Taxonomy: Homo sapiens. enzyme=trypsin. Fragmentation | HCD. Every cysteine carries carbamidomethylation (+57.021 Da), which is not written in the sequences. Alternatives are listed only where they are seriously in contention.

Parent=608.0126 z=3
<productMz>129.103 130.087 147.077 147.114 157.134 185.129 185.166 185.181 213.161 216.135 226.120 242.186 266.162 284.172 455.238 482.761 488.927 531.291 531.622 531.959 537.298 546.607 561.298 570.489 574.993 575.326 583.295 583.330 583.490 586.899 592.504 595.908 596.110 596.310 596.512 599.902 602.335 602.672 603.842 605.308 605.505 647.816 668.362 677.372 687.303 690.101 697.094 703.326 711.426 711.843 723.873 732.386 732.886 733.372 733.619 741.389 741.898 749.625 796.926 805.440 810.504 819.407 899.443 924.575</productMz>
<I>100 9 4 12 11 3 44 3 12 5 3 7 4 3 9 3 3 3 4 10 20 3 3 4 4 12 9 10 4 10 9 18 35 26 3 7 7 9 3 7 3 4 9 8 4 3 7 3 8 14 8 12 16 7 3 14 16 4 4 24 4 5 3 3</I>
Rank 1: VLKEEGNELVKKGNHK - very strong
Mods: none
Theoretical neutral mass: 1821.0108 Da
Precursor mass error: +2.8 ppm
Cleavages seen: 10 of 15
Protein: Mitochondrial import receptor subunit TOM34 (TOMM34, Q15785)
Residues whose order the peaks leave open: E4-E8, G13-N14
Peaks accounted for: y1+ = 147.114; y2+ = 284.172; y4+ = 455.238; y5+ = 583.330; y6+ = 711.426; y7+ = 810.504; y13++ = 741.389; y14++ = 805.440; y14+++ = 537.298; y15+++ = 574.993; b2+ = 213.161; b8+ = 899.443; y1-H2O+ = 129.103; y1-NH3+ = 130.087; y2-H2O+ = 266.162; y10-NH3++ = 575.326; y11-NH3++ = 603.842; y12-NH3++ = 668.362; y13-H2O++ = 732.386; y13-NH3++ = 732.886; y14-NH3++ = 796.926; a2+ = 185.166; precursor-NH3+++ = 602.335; precursor-NH3+++ isotope = 602.672